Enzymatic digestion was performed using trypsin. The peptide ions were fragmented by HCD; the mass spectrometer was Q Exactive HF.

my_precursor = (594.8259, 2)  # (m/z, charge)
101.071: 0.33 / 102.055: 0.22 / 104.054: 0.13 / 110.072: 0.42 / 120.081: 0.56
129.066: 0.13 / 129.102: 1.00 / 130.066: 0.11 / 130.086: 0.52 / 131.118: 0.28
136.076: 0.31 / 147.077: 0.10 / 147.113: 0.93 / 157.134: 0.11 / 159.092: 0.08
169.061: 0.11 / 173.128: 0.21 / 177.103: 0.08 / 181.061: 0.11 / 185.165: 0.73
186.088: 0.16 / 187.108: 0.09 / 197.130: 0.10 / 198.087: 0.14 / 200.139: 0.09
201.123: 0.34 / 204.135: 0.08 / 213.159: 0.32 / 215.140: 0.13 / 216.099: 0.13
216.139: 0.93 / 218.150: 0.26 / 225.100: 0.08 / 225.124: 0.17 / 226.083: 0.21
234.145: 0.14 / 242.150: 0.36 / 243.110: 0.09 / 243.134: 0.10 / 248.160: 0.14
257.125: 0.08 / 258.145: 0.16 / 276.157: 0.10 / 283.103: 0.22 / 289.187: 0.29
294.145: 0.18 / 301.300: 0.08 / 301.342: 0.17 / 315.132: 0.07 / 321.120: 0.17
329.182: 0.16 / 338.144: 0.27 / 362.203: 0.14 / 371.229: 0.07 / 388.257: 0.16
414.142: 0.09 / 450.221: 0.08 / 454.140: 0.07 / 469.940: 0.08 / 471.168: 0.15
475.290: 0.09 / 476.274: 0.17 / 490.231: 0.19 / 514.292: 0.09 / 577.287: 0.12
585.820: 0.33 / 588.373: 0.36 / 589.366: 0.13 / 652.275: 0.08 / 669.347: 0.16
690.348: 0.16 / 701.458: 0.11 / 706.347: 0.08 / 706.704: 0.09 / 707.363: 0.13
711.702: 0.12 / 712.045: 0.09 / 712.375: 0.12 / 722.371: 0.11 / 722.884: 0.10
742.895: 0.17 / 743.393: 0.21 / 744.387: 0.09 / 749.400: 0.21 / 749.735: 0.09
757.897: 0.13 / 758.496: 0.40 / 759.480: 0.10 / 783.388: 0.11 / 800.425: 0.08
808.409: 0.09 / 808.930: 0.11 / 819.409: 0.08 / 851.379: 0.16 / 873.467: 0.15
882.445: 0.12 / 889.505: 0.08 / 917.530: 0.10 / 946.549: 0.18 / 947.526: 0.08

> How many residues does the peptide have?
12 amino acid residues.

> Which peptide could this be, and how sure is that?
#1 QNGMGLSIVAAK, probability 0.99

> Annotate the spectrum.
101.071 (a1) | 104.054 (Imm-M) | 129.102 (y1-H2O) | 130.086 (y1-NH3) | 147.113 (y1) | 200.139 (y2-H2O) | 201.123 (y2-NH3) | 218.150 (y2) | 225.100 (b2-H2O) | 226.083 (b2-NH3) | 242.150 (internal-VAA) | 243.110 (b2) | 258.145 (internal-GLS) | 283.103 (b3-NH3) | 289.187 (y3) | 371.229 (y4-NH3) | 388.257 (y4) | 414.142 (b4-NH3) | 471.168 (b5-NH3) | 585.820 (precursor-H2O 2+) | 588.373 (y6) | 701.458 (y7) | 783.388 (b8-H2O) | 882.445 (b9-H2O) | 946.549 (y10)

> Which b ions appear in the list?
b2.